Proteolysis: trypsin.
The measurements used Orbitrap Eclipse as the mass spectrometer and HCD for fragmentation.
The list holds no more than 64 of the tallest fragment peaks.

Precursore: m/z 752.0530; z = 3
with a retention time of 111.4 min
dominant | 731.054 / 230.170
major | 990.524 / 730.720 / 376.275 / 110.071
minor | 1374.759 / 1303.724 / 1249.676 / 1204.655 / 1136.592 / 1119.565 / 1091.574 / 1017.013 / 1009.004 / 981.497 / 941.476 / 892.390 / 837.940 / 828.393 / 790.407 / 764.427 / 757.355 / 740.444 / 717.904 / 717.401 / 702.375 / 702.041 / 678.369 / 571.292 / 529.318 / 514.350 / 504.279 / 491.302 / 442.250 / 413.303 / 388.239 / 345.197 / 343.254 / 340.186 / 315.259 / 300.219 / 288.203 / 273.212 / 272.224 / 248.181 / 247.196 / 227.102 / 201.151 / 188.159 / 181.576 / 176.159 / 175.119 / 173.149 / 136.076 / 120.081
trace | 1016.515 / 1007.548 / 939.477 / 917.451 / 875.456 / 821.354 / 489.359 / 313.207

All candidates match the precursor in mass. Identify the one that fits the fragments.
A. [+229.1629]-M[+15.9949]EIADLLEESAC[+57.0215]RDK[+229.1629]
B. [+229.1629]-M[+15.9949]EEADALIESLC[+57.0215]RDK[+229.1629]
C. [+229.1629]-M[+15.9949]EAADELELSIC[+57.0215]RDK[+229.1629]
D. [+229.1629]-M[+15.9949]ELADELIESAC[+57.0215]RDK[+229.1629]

Option B. Counting the matched b and y ions gives 3 for A, 10 for B, 7 for C and 3 for D.

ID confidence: 0.99
Peaks accounted for:
376.275 → y1
491.302 → y2
1007.548 → y6
504.279 → y6 2+
1136.592 → y7
1249.676 → y8
717.401 → y10 2+
939.477 → y14 2+
821.354 → b5
892.390 → b6
790.407 → y4-NH3
990.524 → y6-NH3
1119.565 → y7-NH3
442.250 → b2-CH4SO
571.292 → b3-CH4SO
757.355 → b5-CH4SO
828.393 → b6-CH4SO
941.476 → b7-CH4SO
730.720 → prec-CH4SO 3+
230.170 → intact tag
717.904 → y10 2+ M+1